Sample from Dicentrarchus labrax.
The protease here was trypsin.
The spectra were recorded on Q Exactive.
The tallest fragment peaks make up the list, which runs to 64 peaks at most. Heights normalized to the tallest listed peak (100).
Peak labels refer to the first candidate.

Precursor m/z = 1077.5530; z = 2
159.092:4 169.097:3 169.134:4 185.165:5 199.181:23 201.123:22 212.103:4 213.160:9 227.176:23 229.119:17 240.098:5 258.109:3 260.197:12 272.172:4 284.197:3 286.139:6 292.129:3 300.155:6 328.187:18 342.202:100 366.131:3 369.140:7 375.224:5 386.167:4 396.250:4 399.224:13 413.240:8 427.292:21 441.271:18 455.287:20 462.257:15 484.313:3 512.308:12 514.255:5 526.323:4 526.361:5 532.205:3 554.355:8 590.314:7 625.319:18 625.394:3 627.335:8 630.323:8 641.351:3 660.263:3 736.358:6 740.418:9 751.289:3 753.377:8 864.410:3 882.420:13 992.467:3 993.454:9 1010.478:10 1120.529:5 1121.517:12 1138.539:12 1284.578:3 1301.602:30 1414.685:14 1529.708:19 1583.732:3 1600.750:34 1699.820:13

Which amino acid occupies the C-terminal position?
That is lysine (K).

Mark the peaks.
342.20	b3
1600.75	y13
1301.60	y10
199.18	a2
227.18	b2
201.12	internal-LD-CO
427.29	a4
455.29	b4
1529.71	y12
441.27	internal-LDIV
625.32	y5
328.19	internal-DIV
229.12	internal-LD
462.26	y4
1414.69	y11
399.22	internal-DIVA
882.42	y7
1699.82	y14
1121.52	y9-NH3
260.20	y2
1138.54	y9
1010.48	y8
740.42	b7
213.16	internal-IV
993.45	y8-NH3
554.36	b5
753.38	y6
300.16	internal-ADL
736.36	y6-NH3
286.14	internal-VAD
185.17	internal-IV-CO
240.10	internal-QE-H2O
1120.53	y9-H2O
375.22	y3
526.36	a5
386.17	internal-QQE
625.39	b6
284.20	internal-IVA
1583.73	y13-NH3
258.11	internal-QE
1284.58	y10-NH3
292.13	internal-YQ
864.41	y7-H2O
992.47	y8-H2O
366.13	internal-YSD

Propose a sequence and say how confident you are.
#1 LLDIVADLYQQEQYSDLK - 99%